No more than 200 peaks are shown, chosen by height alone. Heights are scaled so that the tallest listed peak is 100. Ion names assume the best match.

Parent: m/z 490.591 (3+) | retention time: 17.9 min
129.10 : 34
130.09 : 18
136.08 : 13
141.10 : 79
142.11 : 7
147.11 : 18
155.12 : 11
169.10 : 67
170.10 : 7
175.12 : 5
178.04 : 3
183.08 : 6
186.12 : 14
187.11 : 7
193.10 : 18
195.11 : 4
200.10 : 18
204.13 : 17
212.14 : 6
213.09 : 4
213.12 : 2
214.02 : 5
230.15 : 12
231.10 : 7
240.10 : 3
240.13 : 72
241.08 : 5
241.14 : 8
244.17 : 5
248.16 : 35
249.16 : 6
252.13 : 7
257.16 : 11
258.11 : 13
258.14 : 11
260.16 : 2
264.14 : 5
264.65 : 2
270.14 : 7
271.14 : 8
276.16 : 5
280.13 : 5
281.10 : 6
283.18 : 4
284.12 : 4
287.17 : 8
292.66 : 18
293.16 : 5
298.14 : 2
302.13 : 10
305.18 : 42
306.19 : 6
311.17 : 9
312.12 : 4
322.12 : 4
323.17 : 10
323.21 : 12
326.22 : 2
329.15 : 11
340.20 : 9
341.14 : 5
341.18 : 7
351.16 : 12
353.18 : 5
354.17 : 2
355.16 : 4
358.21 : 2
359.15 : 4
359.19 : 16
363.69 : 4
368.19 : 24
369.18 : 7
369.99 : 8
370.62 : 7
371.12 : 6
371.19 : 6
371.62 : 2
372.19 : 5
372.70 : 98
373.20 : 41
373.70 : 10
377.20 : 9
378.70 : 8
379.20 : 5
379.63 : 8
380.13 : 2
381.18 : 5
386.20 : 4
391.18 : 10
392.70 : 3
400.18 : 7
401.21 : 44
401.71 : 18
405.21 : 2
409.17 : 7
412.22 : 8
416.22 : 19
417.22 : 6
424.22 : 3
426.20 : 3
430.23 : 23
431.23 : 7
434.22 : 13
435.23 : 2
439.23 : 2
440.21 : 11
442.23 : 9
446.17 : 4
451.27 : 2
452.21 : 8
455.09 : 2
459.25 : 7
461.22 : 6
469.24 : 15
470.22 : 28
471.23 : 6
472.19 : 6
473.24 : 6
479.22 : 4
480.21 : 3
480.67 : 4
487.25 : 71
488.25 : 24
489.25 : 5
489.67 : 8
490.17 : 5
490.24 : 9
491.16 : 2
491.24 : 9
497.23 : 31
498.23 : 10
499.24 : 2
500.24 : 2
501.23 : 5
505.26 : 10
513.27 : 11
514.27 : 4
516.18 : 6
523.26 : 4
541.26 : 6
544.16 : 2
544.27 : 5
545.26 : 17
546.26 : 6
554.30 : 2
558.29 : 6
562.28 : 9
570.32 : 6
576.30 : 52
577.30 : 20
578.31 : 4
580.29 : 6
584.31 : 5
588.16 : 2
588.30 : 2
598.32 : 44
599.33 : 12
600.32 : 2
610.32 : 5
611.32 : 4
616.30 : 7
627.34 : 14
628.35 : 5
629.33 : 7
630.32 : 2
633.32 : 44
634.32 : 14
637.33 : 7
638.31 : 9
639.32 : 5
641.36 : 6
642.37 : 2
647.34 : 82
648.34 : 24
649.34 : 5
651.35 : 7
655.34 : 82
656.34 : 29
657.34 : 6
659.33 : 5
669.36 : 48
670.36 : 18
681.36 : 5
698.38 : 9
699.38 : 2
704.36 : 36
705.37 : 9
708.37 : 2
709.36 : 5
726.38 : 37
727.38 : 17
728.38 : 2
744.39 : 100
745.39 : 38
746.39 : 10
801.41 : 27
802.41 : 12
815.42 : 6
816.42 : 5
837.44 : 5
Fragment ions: y1 +K = 147.11, y2 +T = 248.16, y3 +E = 377.20, y4 +Q = 505.26, y5 +A = 576.30, y6 +A = 647.34, y7 +P = 744.39, y7++ = 372.70, y8 +A = 815.42, b1 +(+57.02)-K = 186.12, b2 +T = 287.17, b4 +EA = 487.25, b5 +P = 584.31, b5++ = 292.66, b6 +A = 655.34, b7 +A = 726.38, b7++ = 363.69, b8++ +P = 412.22, y1-H2O = 129.10, y1-NH3 = 130.09, y2-H2O = 230.15, y3-H2O = 359.19, y5-H2O = 558.29, y6-H2O = 629.33, b2-NH3 = 270.14, b4-H2O = 469.24, b4-NH3 = 470.22, b6-H2O = 637.33, b6-NH3 = 638.31, b7-H2O = 708.37, b7-NH3 = 709.36, a4 = 459.25, a6 = 627.34, internal AP-CO = 141.10, internal AP = 169.10, internal AQ = 200.10, internal TE-H2O = 213.09, internal TE = 231.10, internal QE-H2O = 240.10, internal APA = 240.13, internal QE = 258.11, internal AAQ = 271.14, internal EAP-H2O = 280.13, internal TEA-H2O = 284.12, internal EAP = 298.14, internal TEA = 302.13, internal APAA = 311.17, internal AQE = 329.15, internal QET-H2O = 341.14, internal QET = 359.15, internal PAAQ = 368.19, internal AAQE = 400.18, internal PAAQE = 497.23, internal AP-CO iso1 = 142.11, internal AP iso1 = 170.10, internal APA iso1 = 241.14, y2 iso1 = 249.16, b5++ iso1 = 293.16, y7++ iso1 = 373.20, y7++ iso2 = 373.70, b4-NH3 iso1 = 471.23, b4 iso1 = 488.25, y5 iso1 = 577.30, y5 iso2 = 578.31, a6 iso1 = 628.35, b6-NH3 iso1 = 639.32, y6 iso1 = 648.34, y6 iso2 = 649.34, b6 iso1 = 656.34, b7 iso1 = 727.38, b7 iso2 = 728.38, y7 iso1 = 745.39, y7 iso2 = 746.39, y8 iso1 = 816.42
Best candidate: (+57.02)-KTEAPAAPAAQETK (leaning) / K(+57.02)TEAPAAPAAQETK (doubtful)
Too few site-determining ions to place the modification firmly.
Organism: Homo sapiens
Neutral mass: 1468.751 Da

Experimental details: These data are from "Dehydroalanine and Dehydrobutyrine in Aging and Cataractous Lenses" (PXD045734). Sample from Homo sapiens. Experimental condition: material: lens fiber cells; extract: urea-insoluble fraction. The proteins were cleaved with trypsin. MS/MS on Q Exactive, fragmentation by HCD.